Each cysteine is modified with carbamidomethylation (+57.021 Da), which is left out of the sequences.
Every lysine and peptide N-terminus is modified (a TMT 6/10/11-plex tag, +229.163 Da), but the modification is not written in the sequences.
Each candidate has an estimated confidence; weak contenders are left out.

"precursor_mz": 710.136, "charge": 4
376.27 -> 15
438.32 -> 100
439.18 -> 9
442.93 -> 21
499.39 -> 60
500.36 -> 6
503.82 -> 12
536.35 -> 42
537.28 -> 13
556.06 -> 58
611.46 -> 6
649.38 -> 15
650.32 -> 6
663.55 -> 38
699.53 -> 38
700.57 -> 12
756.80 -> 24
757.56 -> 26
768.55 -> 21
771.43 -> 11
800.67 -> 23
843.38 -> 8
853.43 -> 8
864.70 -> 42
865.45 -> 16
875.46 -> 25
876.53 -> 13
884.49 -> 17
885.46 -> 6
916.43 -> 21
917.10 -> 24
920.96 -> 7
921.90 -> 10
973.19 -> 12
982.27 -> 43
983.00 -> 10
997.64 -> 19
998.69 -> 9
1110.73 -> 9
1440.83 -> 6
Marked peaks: y1 (376.27); y2 (536.35); y3 (649.38); y5 (875.46); y5 2+ (438.32); y6 2+ (503.82); y9 2+ (699.53); y10 2+ (756.80); y11 2+ (800.67); y12 2+ (864.70); y13 2+ (920.96); b5 (771.43); b6 (884.49); b6 2+ (442.93); b7 (997.64); b7 2+ (499.39); b8 (1110.73); b8 2+ (556.06); b10 2+ (663.55); b11 (1440.83); b13 2+ (843.38); b14 2+ (916.43); b15 2+ (982.27); b15-H2O 2+ (973.19); y2 M+1 (537.28); y3 M+1 (650.32); y5 M+1 (876.53); b6 M+1 (885.46); b7 M+1 (998.69)
Best hit: EELAVLLLQSDPFFMPEICK - firm
Molecular formula: C125[13C]8H211N25[15N]2O36S2; Calculated monoisotopic mass: 2836.5161 Da; Matched intensity: 83%; Backbone bonds with an ion: 13 of 19; From protein: Zinc finger CCCH-type antiviral protein 1 (ZC3HAV1, Q7Z2W4); Location: 132-151; Organism: Homo sapiens; Neutral mass: 2836.515 Da; Stretches of unproven order: E1-V5, P12-F13, P16-E17

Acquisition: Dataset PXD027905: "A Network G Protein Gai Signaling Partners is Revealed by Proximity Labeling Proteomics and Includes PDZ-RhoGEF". In terms of species, the sample is from Homo sapiens. For digestion, trypsin was used. Instrument: Orbitrap Fusion; fragmentation: CID. Low-resolution MS/MS; allow 0.5 m/z on fragment masses.